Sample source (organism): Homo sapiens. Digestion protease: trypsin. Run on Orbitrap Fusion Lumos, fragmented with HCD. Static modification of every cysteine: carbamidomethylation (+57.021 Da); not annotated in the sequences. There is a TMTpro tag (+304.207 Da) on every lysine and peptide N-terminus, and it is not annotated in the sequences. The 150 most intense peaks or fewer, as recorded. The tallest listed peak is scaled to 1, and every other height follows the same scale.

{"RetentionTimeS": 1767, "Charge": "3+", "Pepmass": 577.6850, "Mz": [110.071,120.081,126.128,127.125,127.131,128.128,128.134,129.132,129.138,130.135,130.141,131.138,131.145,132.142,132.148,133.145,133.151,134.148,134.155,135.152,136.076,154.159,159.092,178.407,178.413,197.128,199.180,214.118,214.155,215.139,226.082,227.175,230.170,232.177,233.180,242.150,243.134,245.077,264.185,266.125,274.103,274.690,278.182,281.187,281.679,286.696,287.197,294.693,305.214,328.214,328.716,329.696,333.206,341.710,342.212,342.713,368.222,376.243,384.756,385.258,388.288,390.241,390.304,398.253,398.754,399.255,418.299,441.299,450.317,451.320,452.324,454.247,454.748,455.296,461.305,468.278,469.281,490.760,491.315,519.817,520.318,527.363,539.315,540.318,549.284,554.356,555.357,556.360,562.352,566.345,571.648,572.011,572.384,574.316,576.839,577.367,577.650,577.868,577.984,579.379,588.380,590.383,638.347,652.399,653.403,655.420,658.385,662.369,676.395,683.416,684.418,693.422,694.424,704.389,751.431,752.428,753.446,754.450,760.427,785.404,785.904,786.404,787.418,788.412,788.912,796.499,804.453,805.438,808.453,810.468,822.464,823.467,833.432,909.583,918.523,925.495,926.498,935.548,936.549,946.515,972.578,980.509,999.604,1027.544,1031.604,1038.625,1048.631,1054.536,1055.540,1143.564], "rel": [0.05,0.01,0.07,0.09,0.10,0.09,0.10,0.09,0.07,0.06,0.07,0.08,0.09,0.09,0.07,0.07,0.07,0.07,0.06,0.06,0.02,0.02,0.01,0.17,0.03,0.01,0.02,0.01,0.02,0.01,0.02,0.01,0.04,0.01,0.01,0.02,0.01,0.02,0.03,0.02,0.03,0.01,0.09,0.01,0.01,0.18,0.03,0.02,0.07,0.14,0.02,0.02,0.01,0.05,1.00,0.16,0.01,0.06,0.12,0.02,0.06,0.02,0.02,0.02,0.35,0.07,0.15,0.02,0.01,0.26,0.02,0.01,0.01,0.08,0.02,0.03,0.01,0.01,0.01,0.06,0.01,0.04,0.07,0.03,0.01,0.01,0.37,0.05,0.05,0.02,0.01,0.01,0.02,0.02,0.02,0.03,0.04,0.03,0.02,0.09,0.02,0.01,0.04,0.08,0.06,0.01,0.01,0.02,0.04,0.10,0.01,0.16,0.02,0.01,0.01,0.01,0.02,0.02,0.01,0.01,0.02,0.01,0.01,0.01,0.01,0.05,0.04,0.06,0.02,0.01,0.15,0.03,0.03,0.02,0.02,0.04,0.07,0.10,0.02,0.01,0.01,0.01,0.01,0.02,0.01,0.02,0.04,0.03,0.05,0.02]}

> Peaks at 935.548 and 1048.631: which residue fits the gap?
With a residue mass of 113.084, leucine or isoleucine (L/I) matches the gap of 113.083.

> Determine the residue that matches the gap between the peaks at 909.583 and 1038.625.
The separation is 129.042, consistent with glutamate (E) at residue mass 129.043.

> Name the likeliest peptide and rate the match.
LHQLLENQK
Confidence in the match: very strong

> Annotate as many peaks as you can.
451.32 (y1), 579.38 (y2), 693.42 (y3), 822.46 (y4), 935.55 (y5), 468.28 (y5^2+), 1048.63 (y6), 418.30 (b1), 555.36 (b2), 278.18 (b2^2+), 683.42 (b3), 342.21 (b3^2+), 796.50 (b4), 398.75 (b4^2+), 909.58 (b5), 455.30 (b5^2+), 1038.63 (b6), 519.82 (b6^2+), 562.35 (y2-NH3), 281.68 (y2-NH3^2+), 676.40 (y3-NH3), 804.45 (y4-H2O), 805.44 (y4-NH3), 918.52 (y5-NH3), 1031.60 (y6-NH3), 333.21 (b3-H2O^2+), 390.24 (b4-NH3^2+), 390.30 (a1), 527.36 (a2), 655.42 (a3), 572.01 (prec-NH3^3+), 199.18 (LL-CO internal), 214.16 (QL-CO internal), 215.14 (LE-CO internal), 227.18 (LL internal), 242.15 (QL internal), 243.13 (LE internal), 266.13 (HQ internal), 110.07 (imm. H), 305.21 (whole tag), 126.13 (reporter ion), 127.13 (reporter ion), 127.13 (reporter ion), 128.13 (reporter ion), 128.13 (reporter ion), 129.13 (reporter ion), 129.14 (reporter ion), 130.14 (reporter ion), 130.14 (reporter ion), 131.14 (reporter ion), 131.15 (reporter ion), 132.14 (reporter ion), 132.15 (reporter ion), 133.15 (reporter ion), 133.15 (reporter ion), 134.15 (reporter ion), 134.16 (reporter ion), 135.15 (reporter ion), 342.71 (b3^2+ iso1), 399.26 (b4^2+ iso1), 452.32 (y1 iso1), 520.32 (b6^2+ iso1), 556.36 (b2 iso1), 684.42 (b3 iso1), 694.42 (y3 iso1), 823.47 (y4 iso1), 936.55 (y5 iso1)

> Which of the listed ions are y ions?
y1, y2, y3, y4, y5 and y6.

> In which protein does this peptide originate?
Uveal autoantigen with coiled-coil domains and ankyrin repeats (UACA, Q9BZF9), residues 1152 to 1160.

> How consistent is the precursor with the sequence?
Calculated m/z: 577.6851; error: -0.2 ppm.